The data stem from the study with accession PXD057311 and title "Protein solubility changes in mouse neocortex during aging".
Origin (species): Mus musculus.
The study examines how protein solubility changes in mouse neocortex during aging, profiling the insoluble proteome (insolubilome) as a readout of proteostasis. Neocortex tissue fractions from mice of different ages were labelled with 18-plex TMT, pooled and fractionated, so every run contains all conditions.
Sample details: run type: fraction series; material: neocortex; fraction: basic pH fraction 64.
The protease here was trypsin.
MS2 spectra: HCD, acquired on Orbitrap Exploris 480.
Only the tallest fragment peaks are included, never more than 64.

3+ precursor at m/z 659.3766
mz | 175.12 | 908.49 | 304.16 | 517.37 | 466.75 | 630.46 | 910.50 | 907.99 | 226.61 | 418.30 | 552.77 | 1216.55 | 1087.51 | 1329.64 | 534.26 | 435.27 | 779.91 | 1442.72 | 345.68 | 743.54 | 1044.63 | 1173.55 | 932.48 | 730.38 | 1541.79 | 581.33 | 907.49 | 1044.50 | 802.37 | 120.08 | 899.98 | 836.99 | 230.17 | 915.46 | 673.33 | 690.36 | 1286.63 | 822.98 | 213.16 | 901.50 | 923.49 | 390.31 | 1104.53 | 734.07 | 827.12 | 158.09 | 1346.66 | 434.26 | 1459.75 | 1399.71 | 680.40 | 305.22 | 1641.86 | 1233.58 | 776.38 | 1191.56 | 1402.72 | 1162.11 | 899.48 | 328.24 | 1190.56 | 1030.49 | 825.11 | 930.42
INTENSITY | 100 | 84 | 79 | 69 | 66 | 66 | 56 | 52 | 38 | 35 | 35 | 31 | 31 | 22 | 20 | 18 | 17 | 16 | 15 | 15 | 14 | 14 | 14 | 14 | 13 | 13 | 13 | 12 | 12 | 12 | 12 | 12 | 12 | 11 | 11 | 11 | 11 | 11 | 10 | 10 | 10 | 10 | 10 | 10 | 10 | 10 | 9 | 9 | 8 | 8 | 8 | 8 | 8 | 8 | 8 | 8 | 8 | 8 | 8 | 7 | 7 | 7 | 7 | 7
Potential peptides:
1) (+304.21)-LVIIEGDLERTEER	99%
Elemental formula: C79[13C]7H147N21[15N]2O29
Calculated monoisotopic mass: 1975.0911 Da
Precursor error: +8.5 ppm
Matched intensity: 63%
Bonds covered: 10 of 13
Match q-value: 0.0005
Measured neutral mass: 1975.108 Da
Residues whose order the peaks leave open: G6-D7, L8-E9, T11-E12
Fragment annotation: {"y1-17": 158.09, "y1": 175.12, "VI internal": 213.16, "y2": 304.16, "intact tag": 305.22, "y5^2": 345.68, "a1": 390.31, "b1": 418.30, "y7^2": 466.75, "b2": 517.37, "y4": 534.26, "y9^2": 552.77, "b3": 630.46, "y5-17": 673.33, "y5": 690.36, "y12^2": 730.38, "b4": 743.54, "y13^2": 779.91, "y6-17": 802.37, "b12^2": 836.99, "b13^2": 901.50, "y7-17": 915.46, "y7": 932.48, "y8-17": 1030.49, "b7": 1044.63, "y9-17": 1087.51, "y9": 1104.53, "y10-17": 1216.55, "y10": 1233.58, "y11-17": 1329.64, "y11": 1346.66, "y12-17": 1442.72, "y12": 1459.75, "y13-17": 1541.79}